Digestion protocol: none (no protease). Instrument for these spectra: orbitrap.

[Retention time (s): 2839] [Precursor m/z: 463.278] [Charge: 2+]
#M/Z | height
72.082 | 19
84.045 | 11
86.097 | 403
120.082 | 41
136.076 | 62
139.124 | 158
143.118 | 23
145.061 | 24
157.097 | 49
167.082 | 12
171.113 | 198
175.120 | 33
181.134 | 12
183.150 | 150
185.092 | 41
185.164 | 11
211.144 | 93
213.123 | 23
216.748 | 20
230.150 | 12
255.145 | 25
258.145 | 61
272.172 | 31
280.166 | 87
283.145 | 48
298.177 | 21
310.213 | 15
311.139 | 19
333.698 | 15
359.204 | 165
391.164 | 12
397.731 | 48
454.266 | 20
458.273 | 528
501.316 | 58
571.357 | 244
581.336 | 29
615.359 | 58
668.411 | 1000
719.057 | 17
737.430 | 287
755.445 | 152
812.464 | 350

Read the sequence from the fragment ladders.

The neutral mass is 924.541 Da for the 2+ precursor at m/z 463.278.

y series, C-terminal end first, starting from the mass of water plus a proton (19.018):
y1 175.120: +156.102 = R
y2 272.172: +97.052 = P
y3 359.204: +87.032 = S
y4 458.273: +99.069 = V
y5 571.357: +113.084 = L/I
y6 668.411: +97.054 = P
y7 755.445: +87.034 = S
y8 812.464: +57.019 = G
Intact peptide (MH+) less the final y ion: 113.08 = L/I

We read the b series from the N-terminus, starting from a proton (1.007):
b2 171.113: +170.106 = a gap, perhaps A + V, or G + L/I
b3 258.145: +87.032 = S

The peptide assignment is IGSPIVSPR, for which the calculated mass is 924.539 Da. Telling L from I takes more than these masses.

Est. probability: 0.99
Interpreted peaks:
175.120 y1
272.172 y2
359.204 y3
458.273 y4
571.357 y5
668.411 y6
755.445 y7
812.464 y8
171.113 b2
258.145 b3
255.145 y2-NH3
737.430 y7-H2O
397.731 y8-H2O^2
143.118 a2
230.150 a3
145.061 int GS
157.097 int SP-CO
167.082 int SP-H2O
183.150 int PI-CO
185.092 int SP
211.144 int PI
280.166 int SPI-H2O
298.177 int SPI
310.213 int PIV
72.082 Imm-V
86.097 Imm-L/I